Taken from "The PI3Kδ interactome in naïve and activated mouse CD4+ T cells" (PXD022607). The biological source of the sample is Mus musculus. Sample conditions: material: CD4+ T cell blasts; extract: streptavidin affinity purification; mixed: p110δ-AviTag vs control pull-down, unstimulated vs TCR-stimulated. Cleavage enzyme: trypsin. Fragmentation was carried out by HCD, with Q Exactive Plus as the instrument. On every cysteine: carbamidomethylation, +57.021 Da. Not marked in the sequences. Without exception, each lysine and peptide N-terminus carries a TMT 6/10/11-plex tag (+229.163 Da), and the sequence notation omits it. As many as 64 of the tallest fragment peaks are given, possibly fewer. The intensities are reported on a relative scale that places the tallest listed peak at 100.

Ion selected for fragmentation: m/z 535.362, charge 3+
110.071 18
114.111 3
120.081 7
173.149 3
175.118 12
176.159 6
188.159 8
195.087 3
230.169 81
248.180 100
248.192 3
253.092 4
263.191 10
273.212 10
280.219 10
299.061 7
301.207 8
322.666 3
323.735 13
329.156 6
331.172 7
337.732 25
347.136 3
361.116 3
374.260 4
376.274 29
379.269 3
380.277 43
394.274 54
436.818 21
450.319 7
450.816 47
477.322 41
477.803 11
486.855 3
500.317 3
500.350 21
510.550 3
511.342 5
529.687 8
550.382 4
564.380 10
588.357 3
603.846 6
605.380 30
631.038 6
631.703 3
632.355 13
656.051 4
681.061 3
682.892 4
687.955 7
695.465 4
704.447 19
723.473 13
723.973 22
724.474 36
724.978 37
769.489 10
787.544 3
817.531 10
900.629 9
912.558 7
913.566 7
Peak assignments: 376.274 y1 | 477.322 y2 | 605.380 y3 | 704.447 y4 | 817.531 y5 | 337.732 b2^2 | 787.544 b3 | 394.274 b3^2 | 900.629 b4 | 450.816 b4^2 | 500.350 b5^2 | 564.380 b6^2 | 588.357 y3-NH3 | 500.317 y7-H2O^2 | 529.687 p-NH3^3 | 230.169 tag ion
Possible sequences:
#1 KSLLVQTK - confident, 99%
Formula: C65[13C]12H137N14[15N]3O18
Explained intensity: 43%
Bonds covered: 6 of 7
Measured neutral mass: 1603.064 Da